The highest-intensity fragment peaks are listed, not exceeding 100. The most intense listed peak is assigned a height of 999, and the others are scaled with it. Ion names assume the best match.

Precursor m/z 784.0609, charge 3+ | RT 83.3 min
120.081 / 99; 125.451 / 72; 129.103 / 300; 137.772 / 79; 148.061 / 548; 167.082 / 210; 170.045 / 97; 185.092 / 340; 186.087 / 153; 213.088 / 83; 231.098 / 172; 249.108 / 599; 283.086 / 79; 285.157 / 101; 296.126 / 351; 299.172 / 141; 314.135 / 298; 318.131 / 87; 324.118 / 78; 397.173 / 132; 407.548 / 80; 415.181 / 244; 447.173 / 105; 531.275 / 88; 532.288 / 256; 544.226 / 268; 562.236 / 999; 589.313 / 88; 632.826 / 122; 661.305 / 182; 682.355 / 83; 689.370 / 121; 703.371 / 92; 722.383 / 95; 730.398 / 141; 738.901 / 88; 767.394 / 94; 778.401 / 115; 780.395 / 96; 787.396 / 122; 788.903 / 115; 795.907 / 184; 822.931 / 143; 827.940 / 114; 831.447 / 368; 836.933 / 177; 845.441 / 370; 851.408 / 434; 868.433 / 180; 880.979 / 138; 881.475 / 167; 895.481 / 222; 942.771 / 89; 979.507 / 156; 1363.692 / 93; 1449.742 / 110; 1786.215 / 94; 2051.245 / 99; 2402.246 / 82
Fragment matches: {"120.081": "immonium F", "148.061": "y1", "167.082": "PS-H2O internal", "185.092": "PS internal", "186.087": "NA internal", "231.098": "y2-H2O", "249.108": "y2", "285.157": "QGV internal", "296.126": "PSE-H2O internal", "299.172": "NAL internal", "314.135": "PSE internal", "318.131": "SET internal", "415.181": "PSET internal", "447.173": "y4-H2O", "532.288": "b4", "544.226": "y5-H2O", "562.236": "y5", "661.305": "y6", "703.371": "b12++", "767.394": "b13++", "787.396": "b14-NH3++", "795.907": "b14++", "836.933": "b15-NH3++", "845.441": "b15++", "851.408": "b7", "979.507": "b8"}
Call: DRFLSTMKQNALQGVVPSETE
Estimated confidence: high, 99%
Runners-up: none found
Mods: none | Calculated mass: 2349.1635 Da | Error: -1.1 ppm | Bonds covered: 10 of 20 | Precursor neutral mass: 2349.161 Da

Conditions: Digestion of the proteins employed Asp-N. Fragmentation by HCD; spectra measured on Orbitrap Exploris 480.